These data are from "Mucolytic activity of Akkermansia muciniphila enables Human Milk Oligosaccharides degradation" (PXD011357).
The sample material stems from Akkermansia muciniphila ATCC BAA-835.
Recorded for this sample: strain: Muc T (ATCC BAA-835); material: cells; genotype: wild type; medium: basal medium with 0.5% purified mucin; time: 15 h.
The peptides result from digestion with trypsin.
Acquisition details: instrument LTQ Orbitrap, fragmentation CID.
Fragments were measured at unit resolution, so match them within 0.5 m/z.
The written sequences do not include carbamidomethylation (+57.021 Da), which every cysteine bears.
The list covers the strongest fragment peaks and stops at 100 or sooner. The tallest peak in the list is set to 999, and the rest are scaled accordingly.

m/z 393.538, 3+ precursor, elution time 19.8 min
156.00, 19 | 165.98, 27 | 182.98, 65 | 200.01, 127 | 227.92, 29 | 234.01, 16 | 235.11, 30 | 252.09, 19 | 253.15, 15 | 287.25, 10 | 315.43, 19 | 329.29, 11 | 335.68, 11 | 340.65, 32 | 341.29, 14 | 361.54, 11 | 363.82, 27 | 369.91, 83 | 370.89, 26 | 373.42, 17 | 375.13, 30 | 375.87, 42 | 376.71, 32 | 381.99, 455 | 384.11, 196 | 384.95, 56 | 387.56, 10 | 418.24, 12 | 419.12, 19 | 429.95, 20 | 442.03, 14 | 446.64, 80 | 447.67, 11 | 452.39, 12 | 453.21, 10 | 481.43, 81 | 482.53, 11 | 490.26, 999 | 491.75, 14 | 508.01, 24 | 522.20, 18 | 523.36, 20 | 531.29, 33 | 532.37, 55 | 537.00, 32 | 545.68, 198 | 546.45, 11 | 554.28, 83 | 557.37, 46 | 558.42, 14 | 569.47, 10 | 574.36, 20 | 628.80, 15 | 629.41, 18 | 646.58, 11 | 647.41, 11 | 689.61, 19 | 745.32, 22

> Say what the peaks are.
y6: 745.32
y7++ +F: 446.64
y8++ +S: 490.26
y9++ +Q: 554.28
y9+++: 369.91
b2 +AQ: 200.01
b2-NH3: 182.98
b8++ or y8-H2O++: 481.43
y9-H2O++ or y9-NH3++: 545.68

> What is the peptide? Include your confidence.
AQSFLNHYAK (confidence 95%)

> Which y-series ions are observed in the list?
y6, y7, y8 and y9.